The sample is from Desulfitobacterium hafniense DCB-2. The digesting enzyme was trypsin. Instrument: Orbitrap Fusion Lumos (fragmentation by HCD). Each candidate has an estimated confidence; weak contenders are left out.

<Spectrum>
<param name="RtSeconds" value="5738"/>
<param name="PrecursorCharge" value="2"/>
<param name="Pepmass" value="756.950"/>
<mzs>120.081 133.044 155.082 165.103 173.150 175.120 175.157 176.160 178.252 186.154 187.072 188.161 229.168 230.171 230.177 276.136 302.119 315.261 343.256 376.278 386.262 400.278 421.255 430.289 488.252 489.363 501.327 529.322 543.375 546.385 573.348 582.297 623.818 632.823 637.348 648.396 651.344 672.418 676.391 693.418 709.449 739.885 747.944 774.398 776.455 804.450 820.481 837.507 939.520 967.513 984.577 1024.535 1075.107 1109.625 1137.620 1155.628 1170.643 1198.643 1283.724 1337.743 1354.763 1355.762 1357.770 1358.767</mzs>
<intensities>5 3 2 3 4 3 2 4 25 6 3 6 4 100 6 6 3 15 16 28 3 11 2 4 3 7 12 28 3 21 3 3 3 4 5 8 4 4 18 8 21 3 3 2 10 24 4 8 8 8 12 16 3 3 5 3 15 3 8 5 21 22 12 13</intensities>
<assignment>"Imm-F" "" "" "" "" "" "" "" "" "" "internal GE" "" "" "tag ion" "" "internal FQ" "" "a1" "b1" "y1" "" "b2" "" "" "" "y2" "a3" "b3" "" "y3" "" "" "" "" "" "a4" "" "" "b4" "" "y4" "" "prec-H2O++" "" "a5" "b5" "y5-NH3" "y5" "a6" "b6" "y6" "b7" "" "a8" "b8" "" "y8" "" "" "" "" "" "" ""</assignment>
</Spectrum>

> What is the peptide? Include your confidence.
[TMT6plex]-LGEFQYGLK[TMT6plex]
Reliability: confident, 99%

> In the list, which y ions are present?
y1, y2, y3, y4, y5, y6 and y8.

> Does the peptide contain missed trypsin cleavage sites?
It has none.

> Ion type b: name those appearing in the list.
b1, b2, b3, b4, b5, b6, b7 and b8.